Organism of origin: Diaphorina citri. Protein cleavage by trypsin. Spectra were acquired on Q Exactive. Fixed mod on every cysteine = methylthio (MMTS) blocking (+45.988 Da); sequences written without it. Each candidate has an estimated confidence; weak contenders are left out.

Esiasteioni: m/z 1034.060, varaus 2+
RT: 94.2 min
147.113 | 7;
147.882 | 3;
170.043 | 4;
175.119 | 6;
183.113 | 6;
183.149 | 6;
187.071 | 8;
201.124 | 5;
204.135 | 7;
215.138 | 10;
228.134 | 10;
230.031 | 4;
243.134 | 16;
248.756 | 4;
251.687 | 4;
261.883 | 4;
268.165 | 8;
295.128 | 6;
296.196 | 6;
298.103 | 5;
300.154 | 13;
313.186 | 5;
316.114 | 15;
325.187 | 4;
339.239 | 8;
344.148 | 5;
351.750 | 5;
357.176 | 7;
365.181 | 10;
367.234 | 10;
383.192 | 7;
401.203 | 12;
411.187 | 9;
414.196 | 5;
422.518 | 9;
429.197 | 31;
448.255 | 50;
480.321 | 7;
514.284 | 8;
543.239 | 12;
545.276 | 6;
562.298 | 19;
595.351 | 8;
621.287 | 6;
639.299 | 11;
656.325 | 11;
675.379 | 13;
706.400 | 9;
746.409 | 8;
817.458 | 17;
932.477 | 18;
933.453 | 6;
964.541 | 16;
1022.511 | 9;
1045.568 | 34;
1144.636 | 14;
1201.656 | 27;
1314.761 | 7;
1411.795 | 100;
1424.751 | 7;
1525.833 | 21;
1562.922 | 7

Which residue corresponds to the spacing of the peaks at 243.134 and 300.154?
They sit 57.020 apart, and that matches glycine (G) (residue mass 57.021).

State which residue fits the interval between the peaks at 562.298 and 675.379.
Spacing 113.081 -> leucine or isoleucine (L/I), residue mass 113.084.

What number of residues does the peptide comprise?
Number of residues: 20.

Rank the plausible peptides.
IEGELNPLGVIDAALNPFGK
Confidence: 0.99

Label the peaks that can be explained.
147.113 [y1], 187.071 [int(EG)], 204.135 [y2], 215.138 [a2], 228.134 [int(LN)], 243.134 [b2], 268.165 [int(PLG)], 298.103 [int(EGE-H2O)], 300.154 [b3], 316.114 [int(EGE)], 325.187 [int(LNP)], 357.176 [int(ELN)], 367.234 [int(PLGV)], 401.203 [a4], 411.187 [b4-H2O], 414.196 [int(GELN)], 429.197 [b4], 448.255 [y4], 480.321 [int(PLGVI)], 514.284 [y10-H2O^2], 545.276 [y5-NH3], 562.298 [y5], 639.299 [b6-NH3], 656.325 [b6], 675.379 [y6], 706.400 [y14^2], 817.458 [y8], 932.477 [y9], 1045.568 [y10], 1144.636 [y11], 1201.656 [y12], 1411.795 [y14], 1525.833 [y15]